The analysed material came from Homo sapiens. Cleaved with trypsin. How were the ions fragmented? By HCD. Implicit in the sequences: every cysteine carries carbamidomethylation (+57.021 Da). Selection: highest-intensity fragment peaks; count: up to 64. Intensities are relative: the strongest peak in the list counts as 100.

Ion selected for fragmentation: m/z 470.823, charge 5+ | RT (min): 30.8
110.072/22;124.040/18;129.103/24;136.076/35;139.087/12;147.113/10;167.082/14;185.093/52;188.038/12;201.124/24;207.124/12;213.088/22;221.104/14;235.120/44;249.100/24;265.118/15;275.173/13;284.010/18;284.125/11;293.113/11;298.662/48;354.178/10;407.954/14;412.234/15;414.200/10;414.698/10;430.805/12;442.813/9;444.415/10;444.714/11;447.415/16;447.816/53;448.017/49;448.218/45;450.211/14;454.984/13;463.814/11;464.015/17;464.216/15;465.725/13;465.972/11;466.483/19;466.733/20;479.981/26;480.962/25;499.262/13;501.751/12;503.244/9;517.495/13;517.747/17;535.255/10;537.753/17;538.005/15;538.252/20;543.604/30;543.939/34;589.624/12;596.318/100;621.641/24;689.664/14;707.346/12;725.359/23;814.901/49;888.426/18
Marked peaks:
ion	m/z
Imm-H	110.072
y1-H2O	129.103
Imm-Y	136.076
y1	147.113
a2	185.093
y2-NH3	201.124
internal PH-CO	207.124
b2	213.088
internal PH	235.120
internal YE-CO	265.118
y3	275.173
b3	284.125
internal YE	293.113
y6^2	298.662
y7-H2O^2	354.178
y4	412.234
y19^5	414.200
y8^2	444.714
y21^5	447.816
y21^5 isotope	448.017
y21^5 2nd isotope	448.218
internal PSHGA	450.211
y5	499.262
y15^3	543.604
y15^3 isotope	543.939
y6	596.318
y17^3	621.641
y19^3	689.664
y7-H2O	707.346
y7	725.359
y15^2	814.901
y8	888.426
Candidates, best first:
- DPAGM[Oxidation]PHPETGKDLYEPSHGAK, probability 0.99
Calculated mass: 2349.0696 Da
Matched intensity: 64%
Bond coverage: 12 of 21
Source protein: Bifunctional 3'-phosphoadenosine 5'-phosphosulfate synthase 1 (PAPSS1, O43252)
Residues: 523-544
Species: Homo sapiens
Precursor neutral mass: 2349.079 Da
Order not shown by the fragments: G4-M5, P6-H7, P8-L14, G20-A21